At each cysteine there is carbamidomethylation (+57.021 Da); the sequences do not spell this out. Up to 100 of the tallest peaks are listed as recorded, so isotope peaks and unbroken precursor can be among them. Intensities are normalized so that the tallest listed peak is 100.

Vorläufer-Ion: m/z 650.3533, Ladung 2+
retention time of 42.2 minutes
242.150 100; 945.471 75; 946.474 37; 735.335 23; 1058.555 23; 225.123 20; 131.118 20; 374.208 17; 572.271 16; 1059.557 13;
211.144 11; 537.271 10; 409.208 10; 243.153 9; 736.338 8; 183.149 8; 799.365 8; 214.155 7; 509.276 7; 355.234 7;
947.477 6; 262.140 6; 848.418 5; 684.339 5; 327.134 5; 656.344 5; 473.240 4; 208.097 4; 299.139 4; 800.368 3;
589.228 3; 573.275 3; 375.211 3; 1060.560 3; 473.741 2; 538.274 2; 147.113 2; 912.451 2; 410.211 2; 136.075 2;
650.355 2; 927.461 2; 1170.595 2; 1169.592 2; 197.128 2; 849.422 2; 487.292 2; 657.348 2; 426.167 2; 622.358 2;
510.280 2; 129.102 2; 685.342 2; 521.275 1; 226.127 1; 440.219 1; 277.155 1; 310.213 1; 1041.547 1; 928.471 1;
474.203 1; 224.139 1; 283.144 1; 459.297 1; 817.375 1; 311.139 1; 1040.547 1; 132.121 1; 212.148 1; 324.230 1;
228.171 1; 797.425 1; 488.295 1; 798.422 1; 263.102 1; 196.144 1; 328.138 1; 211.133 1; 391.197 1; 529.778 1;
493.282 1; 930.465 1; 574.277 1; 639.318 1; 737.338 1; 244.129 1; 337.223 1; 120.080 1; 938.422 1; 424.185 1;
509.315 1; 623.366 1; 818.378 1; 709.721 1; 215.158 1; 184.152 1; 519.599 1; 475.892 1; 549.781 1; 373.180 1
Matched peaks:
147.113 y1 +K
262.140 y2 +D
409.208 y3 +F
572.271 y4 +Y
735.335 y5 +Y
848.418 y6 +I
945.471 y7 +P
473.240 y7++
1058.555 y8 +I
529.778 y8++
242.150 b2 +LQ
355.234 b3 +I
129.102 y1-H2O
244.129 y2-H2O
391.197 y3-H2O
927.461 y7-H2O
1040.547 y8-H2O
1169.592 y9-NH3
224.139 b2-H2O
225.123 b2-NH3
337.223 b3-H2O
214.155 a2
650.355 parent++
183.149 internal-IP-CO
211.144 internal-IP
263.102 internal-FD
277.155 internal-IY
283.144 internal-YF-CO
299.139 internal-YY-CO
311.139 internal-YF
324.230 internal-IPI
327.134 internal-YY
374.208 internal-PIY
426.167 internal-YFD
440.219 internal-IYY
474.203 internal-YYF
487.292 internal-IPIY
537.271 internal-PIYY
589.228 internal-YYFD
684.339 internal-PIYYF
799.365 internal-PIYYFD
120.080 Imm-F
136.075 Imm-Y
184.152 internal-IP-CO isotope
212.148 internal-IP isotope
215.158 a2 isotope
226.127 b2-NH3 isotope
243.153 b2 isotope
328.138 internal-YY isotope
375.211 internal-PIY isotope
410.211 y3 isotope
473.741 y7++ isotope
488.295 internal-IPIY isotope
538.274 internal-PIYY isotope
573.275 y4 isotope
574.277 y4 2nd isotope
685.342 internal-PIYYF isotope
736.338 y5 isotope
737.338 y5 2nd isotope
800.368 internal-PIYYFD isotope
849.422 y6 isotope
928.471 y7-H2O isotope
946.474 y7 isotope
947.477 y7 2nd isotope
1041.547 y8-H2O isotope
1059.557 y8 isotope
1060.560 y8 2nd isotope
1170.595 y9-NH3 isotope
Top hit: LQIPIYYFDK
Estimated confidence: 99%
Modifications: none; Monoisotopic mass: 1298.6911 Da; Intensity explained: 89%; From protein: Peptidase subfamily M16B-like protein (Fjoh_1543, A5FJP3); Protein positions: 451-460; Taxon: Flavobacterium johnsoniae; Measured neutral mass: 1298.692 Da; Residues the ladder does not order: L1-Q2

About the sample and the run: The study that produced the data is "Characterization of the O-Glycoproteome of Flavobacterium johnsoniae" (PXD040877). Material from Flavobacterium johnsoniae UW101 was analysed. Conditions of this sample: strain: UW101; extract: SDS-PAGE gel bands, trypsin digest. Digestion protease: trypsin. Measured on Orbitrap Fusion Lumos.